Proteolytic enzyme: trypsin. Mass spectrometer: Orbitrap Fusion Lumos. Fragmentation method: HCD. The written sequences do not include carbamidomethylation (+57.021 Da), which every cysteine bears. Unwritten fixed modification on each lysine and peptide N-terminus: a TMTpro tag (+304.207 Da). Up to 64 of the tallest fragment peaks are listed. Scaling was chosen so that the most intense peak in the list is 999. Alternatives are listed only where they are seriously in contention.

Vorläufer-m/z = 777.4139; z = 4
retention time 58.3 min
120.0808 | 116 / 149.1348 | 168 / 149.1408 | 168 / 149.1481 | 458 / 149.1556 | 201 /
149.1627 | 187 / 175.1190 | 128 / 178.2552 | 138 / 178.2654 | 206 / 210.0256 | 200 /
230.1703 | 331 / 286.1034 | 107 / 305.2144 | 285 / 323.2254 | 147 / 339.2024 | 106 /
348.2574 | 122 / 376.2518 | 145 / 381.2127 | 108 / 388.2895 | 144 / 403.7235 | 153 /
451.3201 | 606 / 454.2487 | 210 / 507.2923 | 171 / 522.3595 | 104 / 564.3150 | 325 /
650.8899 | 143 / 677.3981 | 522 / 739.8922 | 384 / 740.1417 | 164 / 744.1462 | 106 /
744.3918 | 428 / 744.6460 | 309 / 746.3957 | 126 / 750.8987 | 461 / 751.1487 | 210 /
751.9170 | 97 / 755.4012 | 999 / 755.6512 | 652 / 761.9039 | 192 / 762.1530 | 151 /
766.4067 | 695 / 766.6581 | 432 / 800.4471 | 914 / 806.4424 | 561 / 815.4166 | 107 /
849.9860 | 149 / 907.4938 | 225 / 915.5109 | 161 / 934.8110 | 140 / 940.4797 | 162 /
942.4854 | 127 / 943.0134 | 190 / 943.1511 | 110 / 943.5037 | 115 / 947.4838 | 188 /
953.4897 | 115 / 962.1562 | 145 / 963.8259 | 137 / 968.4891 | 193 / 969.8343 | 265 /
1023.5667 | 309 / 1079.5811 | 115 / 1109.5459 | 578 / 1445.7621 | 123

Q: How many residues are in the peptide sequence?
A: Number of residues: 21.

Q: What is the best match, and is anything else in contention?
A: AMGIETSDIADVPSDTSKNDK - firm

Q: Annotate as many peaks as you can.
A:
451.32  y1 +K
650.89  y6 2+
751.92  y8 2+ +SD
800.45  y9 2+ +P
849.99  y10 2+ +V
943.01  y12 2+ +AD
376.25  b1 +A
507.29  b2 +M
564.32  b3 +G
677.40  b4 +I
806.44  b5 +E
907.49  b6 +T
1109.55  b8 +SD
348.26  a1
305.21  intact tag

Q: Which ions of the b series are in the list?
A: b1, b2, b3, b4, b5, b6 and b8.